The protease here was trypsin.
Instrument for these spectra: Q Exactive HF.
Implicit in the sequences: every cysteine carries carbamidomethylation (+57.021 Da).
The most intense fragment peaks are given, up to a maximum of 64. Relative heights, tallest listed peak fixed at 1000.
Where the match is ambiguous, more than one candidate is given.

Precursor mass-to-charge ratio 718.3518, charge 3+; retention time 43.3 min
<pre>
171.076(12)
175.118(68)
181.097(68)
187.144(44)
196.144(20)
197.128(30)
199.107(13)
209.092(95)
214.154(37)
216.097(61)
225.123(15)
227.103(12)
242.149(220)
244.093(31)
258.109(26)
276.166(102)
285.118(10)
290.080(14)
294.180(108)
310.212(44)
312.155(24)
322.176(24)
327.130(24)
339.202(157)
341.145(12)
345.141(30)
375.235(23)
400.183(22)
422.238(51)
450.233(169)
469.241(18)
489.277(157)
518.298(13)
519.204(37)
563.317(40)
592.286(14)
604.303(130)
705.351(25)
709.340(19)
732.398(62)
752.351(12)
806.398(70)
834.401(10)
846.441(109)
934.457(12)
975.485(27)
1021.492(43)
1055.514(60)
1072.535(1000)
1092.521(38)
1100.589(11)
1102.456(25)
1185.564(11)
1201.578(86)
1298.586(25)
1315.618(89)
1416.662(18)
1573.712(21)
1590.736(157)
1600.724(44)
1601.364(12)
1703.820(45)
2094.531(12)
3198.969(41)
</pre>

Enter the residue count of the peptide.
The peptide has 19 residues.

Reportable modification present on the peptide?
Yes. Mods: cyclisation to pyroglutamate on the N-terminus.

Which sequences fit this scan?
* (-17.03)-QPIQISSTNEPENKDNVTR	0.99

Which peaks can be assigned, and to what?
* 175.118 = y1 +R
* 276.166 = y2 +T
* 375.235 = y3 +V
* 489.277 = y4 +N
* 604.303 = y5 +D
* 732.398 = y6 +K
* 846.441 = y7 +N
* 975.485 = y8 +E
* 1072.535 = y9 +P
* 1201.578 = y10 +E
* 1315.618 = y11 +N
* 1416.662 = y12 +T
* 752.351 = y13(2+) +S
* 1590.736 = y14 +S
* 1703.820 = y15 +I
* 209.092 = b2 +(-17.03)-QP
* 322.176 = b3 +I
* 450.233 = b4 +Q
* 563.317 = b5 +I
* 1055.514 = y9-NH3
* 592.286 = y10-H2O(2+)
* 1298.586 = y11-NH3
* 1573.712 = y14-NH3
* 934.457 = b9-H2O
* 181.097 = a2
* 294.180 = a3
* 422.238 = a4
* 199.107 = internal EP-CO
* 214.154 = internal IQ-CO
* 216.097 = internal TN
* 227.103 = internal EP
* 242.149 = internal IQ
* 244.093 = internal NE
* 327.130 = internal TNE-H2O
* 339.202 = internal PIQ
* 341.145 = internal NEP
* 345.141 = internal TNE
* 469.241 = internal PENK
Another precursor seems to contribute: TLCEACSQLASQTTNVDTR (3+), giving y6 705.351, y7 806.398, y9 1021.492, y10 1092.521